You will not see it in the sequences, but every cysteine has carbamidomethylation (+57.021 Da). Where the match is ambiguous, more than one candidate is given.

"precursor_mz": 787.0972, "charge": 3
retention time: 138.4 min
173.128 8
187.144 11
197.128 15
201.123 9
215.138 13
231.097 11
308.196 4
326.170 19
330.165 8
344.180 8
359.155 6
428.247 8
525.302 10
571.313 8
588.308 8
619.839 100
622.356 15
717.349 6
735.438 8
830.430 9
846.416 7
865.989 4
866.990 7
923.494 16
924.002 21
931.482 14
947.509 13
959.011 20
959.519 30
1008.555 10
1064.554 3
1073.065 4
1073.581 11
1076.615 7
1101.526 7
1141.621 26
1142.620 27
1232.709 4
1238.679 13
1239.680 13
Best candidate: LTEVAN(deam)GIESLGVKPDLPPPPSK, probability 0.90
PTMs: deamidation on N6 | Error: +0.6 ppm | Share of listed intensity explained: 44% | Backbone bonds with an ion: 10 of 22 | Species: Homo sapiens | Measured neutral mass: 2358.270 Da | Residues whose order the peaks leave open: L1-T2, G7-K14, P15-D16, P20-K23
Fragment annotation: 959.519 [y19++ isotope] | 924.002 [y18++ isotope] | 959.011 [y19++] | 326.170 [b3-H2O] | 923.494 [y18++] | 197.128 [b2-H2O] | 622.356 [y6] | 947.509 [y9] | 215.138 [b2] | 187.144 [a2] | 525.302 [y5] | 1008.555 [y20++] | 344.180 [b3] | 428.247 [y4] | 330.165 [internal TEV] | 735.438 [y7] | 865.989 [y17++] | 1073.065 [y21++] | 308.196 [internal LPP] | 1064.554 [y21-NH3++]

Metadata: Origin (species): Homo sapiens. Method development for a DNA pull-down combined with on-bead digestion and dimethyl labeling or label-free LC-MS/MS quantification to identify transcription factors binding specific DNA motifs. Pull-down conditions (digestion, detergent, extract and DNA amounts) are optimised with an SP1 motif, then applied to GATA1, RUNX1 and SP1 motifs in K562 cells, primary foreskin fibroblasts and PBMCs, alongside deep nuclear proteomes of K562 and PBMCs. Experimental condition: strain: K562; treatment: none (nuclear proteome); extract: nuclear extract, FASP digest; method: label-free, SAX fractionation; fraction: SAX pH 6. Dissociation method: HCD.